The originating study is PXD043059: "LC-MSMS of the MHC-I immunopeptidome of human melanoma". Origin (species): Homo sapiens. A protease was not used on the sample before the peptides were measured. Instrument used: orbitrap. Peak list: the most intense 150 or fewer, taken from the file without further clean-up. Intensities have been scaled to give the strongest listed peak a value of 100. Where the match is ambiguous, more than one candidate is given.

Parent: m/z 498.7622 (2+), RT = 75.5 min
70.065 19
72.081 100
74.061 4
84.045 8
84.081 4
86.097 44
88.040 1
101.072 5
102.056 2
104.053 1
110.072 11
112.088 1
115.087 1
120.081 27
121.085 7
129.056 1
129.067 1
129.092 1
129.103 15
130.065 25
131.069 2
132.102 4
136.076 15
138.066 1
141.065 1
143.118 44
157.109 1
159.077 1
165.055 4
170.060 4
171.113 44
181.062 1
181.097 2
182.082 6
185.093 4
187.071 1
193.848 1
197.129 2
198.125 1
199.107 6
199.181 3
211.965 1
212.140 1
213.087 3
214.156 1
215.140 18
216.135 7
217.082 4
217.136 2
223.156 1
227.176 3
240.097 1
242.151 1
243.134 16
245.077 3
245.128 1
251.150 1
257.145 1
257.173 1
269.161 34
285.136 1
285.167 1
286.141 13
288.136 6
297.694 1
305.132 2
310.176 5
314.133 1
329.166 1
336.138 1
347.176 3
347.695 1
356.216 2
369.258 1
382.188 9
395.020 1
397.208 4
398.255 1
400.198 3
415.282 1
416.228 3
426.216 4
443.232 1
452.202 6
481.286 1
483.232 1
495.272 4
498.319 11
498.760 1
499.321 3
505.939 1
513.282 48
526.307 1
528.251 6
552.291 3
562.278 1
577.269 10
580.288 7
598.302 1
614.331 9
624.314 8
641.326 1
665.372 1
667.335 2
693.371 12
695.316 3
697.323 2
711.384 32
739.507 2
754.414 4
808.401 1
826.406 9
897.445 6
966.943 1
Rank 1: VADPTPFHI
Chance of being right: 0.99
Not ruled out: none
Modifications: none | Calculated mass: 995.5076 Da | Mass error: +2.2 ppm | Intensity explained: 66% | Source protein: Carbonyl reductase [NADPH] 1 (CBR1, P16152) | Location: 97-105 | Organism: Homo sapiens
Identified fragments: 72.081 immonium V; 513.282 y4; 171.113 b2; 86.097 immonium L/I; 143.118 a2; 269.161 y2; 711.384 y6; 120.081 immonium F; 70.065 immonium P; 286.141 b3; 693.371 y6-H2O; 110.072 immonium H; 382.188 int. PFH; 614.331 y5; 826.406 y7; 121.085 immonium F isotope; 580.288 int. PTPFH; 897.445 y8; 199.107 int. PT; 132.102 y1; 74.061 immonium T; 185.093 int. DP-CO; 495.272 y4-H2O; 213.087 int. DP; 416.228 y3; 181.097 int. PT-H2O; 217.136 int. PF-CO; 245.128 int. PF; 187.071 int. AD; 808.401 y7-H2O; 498.760 precursor++; 314.133 int. DPT; 483.232 int. TPFH; 251.150 y2-H2O; 443.232 int. PTPF; 285.136 int. FH; 88.040 immonium D; 159.077 int. AD-CO; 257.145 y4++